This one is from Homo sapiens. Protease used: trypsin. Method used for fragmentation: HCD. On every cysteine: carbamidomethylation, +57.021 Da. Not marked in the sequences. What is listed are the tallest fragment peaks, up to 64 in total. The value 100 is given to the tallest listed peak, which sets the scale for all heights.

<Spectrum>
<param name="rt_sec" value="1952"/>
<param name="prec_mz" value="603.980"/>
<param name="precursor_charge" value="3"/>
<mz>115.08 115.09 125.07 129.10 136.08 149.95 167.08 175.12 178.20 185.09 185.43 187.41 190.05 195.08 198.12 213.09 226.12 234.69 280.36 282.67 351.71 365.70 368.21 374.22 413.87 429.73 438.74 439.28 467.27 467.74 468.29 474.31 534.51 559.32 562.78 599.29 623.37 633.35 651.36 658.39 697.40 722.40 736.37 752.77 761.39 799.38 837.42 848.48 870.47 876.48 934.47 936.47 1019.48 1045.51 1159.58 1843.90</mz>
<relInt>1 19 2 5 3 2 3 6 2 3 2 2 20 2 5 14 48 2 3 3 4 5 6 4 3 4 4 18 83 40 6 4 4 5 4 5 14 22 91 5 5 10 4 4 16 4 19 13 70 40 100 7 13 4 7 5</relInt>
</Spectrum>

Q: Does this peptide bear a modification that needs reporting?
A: Yes, it bears oxidation on M14.

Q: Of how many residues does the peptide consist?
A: It has 17 residues.

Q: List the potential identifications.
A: RGPGVPSPQPDVTM[Oxidation]LSR 90%

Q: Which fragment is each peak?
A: 934.47: y8 | 651.36: b7 | 467.27: b5 | 870.47: y8-CH4SO | 226.12: int. PQ | 467.74: y8++ | 876.48: b9 | 633.35: b7-H2O | 837.42: y7 | 439.28: a5 | 623.37: a7 | 213.09: int. PD | 848.48: a9 | 722.40: y6 | 1159.58: y10 | 368.21: b4 | 175.12: y1 | 365.70: b8-H2O++ | 559.32: y5-CH4SO | 198.12: int. PQ-CO | 658.39: y6-CH4SO | 1045.51: y9-NH3 | 438.74: b9++ | 429.73: b9-H2O++ | 185.09: int. PS | 167.08: int. PS-H2O | 282.67: b6++

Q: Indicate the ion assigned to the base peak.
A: You are looking at y8 at m/z 934.47, which corresponds to the last 8 residues (PDVTMLSR), charge 1+.